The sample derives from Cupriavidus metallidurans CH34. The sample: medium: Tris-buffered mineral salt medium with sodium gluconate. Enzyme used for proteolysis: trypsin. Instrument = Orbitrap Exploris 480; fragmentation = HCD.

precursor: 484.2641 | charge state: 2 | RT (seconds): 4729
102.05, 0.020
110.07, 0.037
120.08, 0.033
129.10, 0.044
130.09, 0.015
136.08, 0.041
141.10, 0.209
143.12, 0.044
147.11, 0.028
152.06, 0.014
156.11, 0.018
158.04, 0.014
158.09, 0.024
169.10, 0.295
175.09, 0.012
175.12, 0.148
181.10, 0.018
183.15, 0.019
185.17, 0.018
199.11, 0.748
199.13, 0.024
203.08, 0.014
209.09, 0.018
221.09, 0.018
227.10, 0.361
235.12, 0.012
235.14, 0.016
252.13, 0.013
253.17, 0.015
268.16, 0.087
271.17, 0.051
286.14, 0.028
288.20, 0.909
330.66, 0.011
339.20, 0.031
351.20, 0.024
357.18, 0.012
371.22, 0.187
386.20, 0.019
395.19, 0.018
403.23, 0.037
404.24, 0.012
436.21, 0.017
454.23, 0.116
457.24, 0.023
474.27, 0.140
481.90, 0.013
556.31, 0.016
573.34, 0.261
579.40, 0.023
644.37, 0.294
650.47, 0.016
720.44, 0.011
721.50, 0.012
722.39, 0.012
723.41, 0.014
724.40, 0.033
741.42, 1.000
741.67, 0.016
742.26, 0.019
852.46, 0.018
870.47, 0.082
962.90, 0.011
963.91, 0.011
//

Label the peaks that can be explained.
y1 +R = 175.12; y2 +L = 288.20; y3 +D = 403.23; y4 +A = 474.27; y5 +V = 573.34; y6 +A = 644.37; y7 +P = 741.42; y7++ = 371.22; y8 +E = 870.47; b2 +PE = 227.10; b4 +PA = 395.19; y1-NH3 = 158.09; y2-NH3 = 271.17; y3-NH3 = 386.20; y4-NH3 = 457.24; y5-NH3 = 556.31; y7-H2O = 723.41; y7-NH3 = 724.40; y8-H2O = 852.46; b2-H2O = 209.09; a2 = 199.11; internal PA-CO = 141.10; internal PA = 169.10; internal PAV = 268.16; internal VAD = 286.14; internal PAVA = 339.20; internal AVAD = 357.18; internal PAVAD = 454.23; imm. E = 102.05

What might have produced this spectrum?
PEPAVADLR (confidence 99%)

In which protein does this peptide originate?
Proline--tRNA ligase (proS, Q1LIQ4), residues 381 to 389.

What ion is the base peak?
The peak at m/z 741.42 comes from y7, that is, the last 7 residues (PAVADLR), charge 1+.